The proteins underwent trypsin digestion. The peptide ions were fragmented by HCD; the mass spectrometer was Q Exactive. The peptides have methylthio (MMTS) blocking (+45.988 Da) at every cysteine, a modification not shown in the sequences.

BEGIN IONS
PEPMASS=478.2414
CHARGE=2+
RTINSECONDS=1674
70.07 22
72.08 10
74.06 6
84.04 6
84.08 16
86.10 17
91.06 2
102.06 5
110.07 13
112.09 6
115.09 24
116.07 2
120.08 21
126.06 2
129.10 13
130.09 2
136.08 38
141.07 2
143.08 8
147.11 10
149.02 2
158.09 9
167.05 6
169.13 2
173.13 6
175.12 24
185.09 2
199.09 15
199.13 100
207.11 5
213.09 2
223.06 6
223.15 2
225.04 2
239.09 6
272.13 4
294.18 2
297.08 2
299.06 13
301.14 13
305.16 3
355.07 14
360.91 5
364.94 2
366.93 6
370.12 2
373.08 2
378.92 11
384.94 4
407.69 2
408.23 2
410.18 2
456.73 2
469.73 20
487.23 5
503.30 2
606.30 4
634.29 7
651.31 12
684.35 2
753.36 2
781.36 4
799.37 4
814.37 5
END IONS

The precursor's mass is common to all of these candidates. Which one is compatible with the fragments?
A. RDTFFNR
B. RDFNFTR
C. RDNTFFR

Best fit: C
A count of matched b and y ions gives 5 for A, 5 for B and 7 for C.

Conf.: 99%
Labelled peaks:
* 74.06 = imm T
* 112.09 = imm R-NH3
* 120.08 = imm F
* 158.09 = y1-NH3
* 175.12 = y1
* 272.13 = b2
* 305.16 = y2-NH3
* 469.73 = p-NH3²⁺
* 487.23 = b4
* 606.30 = a5
* 634.29 = b5
* 684.35 = y5
* 753.36 = a6
* 781.36 = b6
* 799.37 = y6